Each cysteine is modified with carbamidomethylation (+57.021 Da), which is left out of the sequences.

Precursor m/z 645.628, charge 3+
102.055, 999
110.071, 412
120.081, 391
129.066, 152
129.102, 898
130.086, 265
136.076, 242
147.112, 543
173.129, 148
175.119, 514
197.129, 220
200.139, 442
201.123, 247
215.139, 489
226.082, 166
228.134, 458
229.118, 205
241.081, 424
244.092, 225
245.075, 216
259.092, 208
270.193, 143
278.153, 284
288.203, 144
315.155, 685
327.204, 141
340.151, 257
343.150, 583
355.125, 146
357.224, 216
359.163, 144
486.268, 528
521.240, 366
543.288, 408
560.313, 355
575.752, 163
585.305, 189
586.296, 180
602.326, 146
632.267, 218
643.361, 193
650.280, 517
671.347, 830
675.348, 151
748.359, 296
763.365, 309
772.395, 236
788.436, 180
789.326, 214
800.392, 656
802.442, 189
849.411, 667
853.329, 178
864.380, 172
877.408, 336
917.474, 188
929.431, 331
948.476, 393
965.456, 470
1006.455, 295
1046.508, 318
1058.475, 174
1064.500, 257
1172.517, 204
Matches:
1. RLSEGQEEENLENEMK - very strong, 99%
Formula: C77H127N23O33S; Monoisotopic mass: 1933.8687 Da; Share of listed intensity explained: 42%; Bond coverage: 13 of 15; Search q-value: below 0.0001; Protein match: Rab GTPase-binding effector protein 1 (RABEP1, Q15276); Residues: 160-175
Fragment assignments: 102.055 (immonium E) | 129.102 (y1-H2O) | 671.347 (b6) | 800.392 (b7) | 147.112 (y1) | 486.268 (b4) | 650.280 (y5) | 543.288 (b5) | 521.240 (y4) | 877.408 (y7) | 929.431 (b8) | 763.365 (y6) | 1006.455 (y8) | 278.153 (y2) | 130.086 (y1-NH3) | 772.395 (a7) | 632.267 (y5-H2O) | 357.224 (b3) | 1172.517 (b10) | 1058.475 (b9) | 270.193 (b2)

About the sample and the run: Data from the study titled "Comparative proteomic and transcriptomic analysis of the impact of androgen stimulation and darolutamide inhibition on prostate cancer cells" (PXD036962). Origin (species): Homo sapiens. Recorded for this sample: strain: VCaP; material: prostate cancer cell line. Digestion protease: trypsin. Precursors were fragmented using HCD; instrument: Q Exactive Plus.